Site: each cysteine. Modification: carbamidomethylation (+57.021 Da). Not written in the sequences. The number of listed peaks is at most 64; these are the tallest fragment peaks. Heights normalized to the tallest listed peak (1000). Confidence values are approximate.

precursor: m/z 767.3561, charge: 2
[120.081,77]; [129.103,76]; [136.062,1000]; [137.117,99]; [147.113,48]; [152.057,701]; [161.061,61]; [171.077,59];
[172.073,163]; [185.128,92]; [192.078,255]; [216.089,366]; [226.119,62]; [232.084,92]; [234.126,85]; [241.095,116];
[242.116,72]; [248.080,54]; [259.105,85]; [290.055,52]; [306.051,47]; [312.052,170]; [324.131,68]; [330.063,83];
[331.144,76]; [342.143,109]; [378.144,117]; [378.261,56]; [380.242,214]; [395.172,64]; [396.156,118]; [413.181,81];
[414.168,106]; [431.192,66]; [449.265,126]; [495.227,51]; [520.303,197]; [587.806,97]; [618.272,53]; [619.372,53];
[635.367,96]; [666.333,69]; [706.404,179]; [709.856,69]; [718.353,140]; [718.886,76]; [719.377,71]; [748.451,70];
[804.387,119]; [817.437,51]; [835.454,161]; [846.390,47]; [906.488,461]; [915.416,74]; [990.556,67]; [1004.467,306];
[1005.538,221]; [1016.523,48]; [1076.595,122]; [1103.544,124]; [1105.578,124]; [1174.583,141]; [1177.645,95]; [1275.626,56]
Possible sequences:
1. NGSTAVAESVAS[+79.9663]PQK[+8.0142], probability 99%
Modified residues: phosphorylation on S12 and a heavy SILAC label on K15; Elemental formula: C53[13C]6H101N16[15N]2O27P; Calculated monoisotopic mass: 1532.6963 Da; Matched intensity: 45%; From protein: TP53-binding protein 1 (TP53BP1, Q12888); Measured neutral mass: 1532.698 Da; Stretches of unproven order: N1-G2, A7-E8, S9-V10, A11-S12, P13-K15
Marked peaks: 906.488 -> y_9-H3PO4 | 1004.467 -> y_9 | 1005.538 -> y_10-H3PO4 | 380.242 -> y_3 | 520.303 -> y_5-H3PO4 | 706.404 -> y_7-H3PO4 | 172.073 -> b_2 | 835.454 -> y_8-H3PO4 | 1174.583 -> y_11 | 718.353 -> parent-H3PO4++ | 449.265 -> y_4-H3PO4 | 1103.544 -> y_10 | 1076.595 -> y_11-H3PO4 | 804.387 -> y_7 | 241.095 -> b_3-H2O | 342.143 -> b_4-H2O | 414.168 -> b_5-NH3 | 137.117 -> y_1-H2O | 587.806 -> y_11++ | 1177.645 -> y_12-H3PO4 | 259.105 -> b_3 | 413.181 -> b_5-H2O | 915.416 -> y_8-H2O | 431.192 -> b_5 | 226.119 -> internal PQ | 1275.626 -> y_12 | 618.272 -> y_5 | 619.372 -> y_6-H3PO4

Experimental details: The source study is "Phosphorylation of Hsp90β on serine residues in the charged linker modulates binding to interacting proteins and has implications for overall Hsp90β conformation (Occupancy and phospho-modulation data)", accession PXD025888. Material from Homo sapiens was analysed. MS instrument: Orbitrap Fusion.